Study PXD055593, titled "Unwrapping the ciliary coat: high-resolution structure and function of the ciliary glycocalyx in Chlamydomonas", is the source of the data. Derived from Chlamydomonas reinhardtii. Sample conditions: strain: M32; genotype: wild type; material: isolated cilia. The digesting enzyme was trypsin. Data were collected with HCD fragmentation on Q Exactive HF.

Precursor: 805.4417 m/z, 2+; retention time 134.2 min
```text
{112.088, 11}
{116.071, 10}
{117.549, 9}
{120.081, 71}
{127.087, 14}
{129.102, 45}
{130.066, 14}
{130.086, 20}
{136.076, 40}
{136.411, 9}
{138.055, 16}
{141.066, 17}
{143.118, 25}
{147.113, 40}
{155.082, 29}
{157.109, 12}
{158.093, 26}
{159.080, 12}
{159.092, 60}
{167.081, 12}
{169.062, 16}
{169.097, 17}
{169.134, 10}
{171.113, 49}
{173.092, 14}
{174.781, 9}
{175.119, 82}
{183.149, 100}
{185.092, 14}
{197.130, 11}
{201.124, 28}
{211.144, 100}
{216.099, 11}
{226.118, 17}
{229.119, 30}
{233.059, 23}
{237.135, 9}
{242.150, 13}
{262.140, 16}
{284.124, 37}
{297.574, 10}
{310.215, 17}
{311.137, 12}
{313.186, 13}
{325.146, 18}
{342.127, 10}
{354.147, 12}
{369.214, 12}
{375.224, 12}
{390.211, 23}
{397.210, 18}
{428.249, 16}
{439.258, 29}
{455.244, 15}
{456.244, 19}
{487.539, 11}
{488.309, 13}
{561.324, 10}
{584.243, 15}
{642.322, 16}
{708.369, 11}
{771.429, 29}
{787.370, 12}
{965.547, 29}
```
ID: PLVEVATEPADLLDK
Certainty: confident, 99%
Other candidates: n/a
Mods: none | Mass error: +4.8 ppm | Explained intensity: 33% | Neutral mass: 1608.869 Da | Peptide ends: one end was not made by the enzyme
Assignments: 129.102 -> y1-H2O | 130.086 -> y1-NH3 | 147.113 -> y1 | 183.149 -> a2 | 211.144 -> b2 | 262.140 -> y2 | 284.124 -> PAD internal | 310.215 -> b3 | 375.224 -> y3 | 397.210 -> PADL internal | 439.258 -> b4 | 488.309 -> y4 | 642.322 -> y12-NH3++ | 771.429 -> y7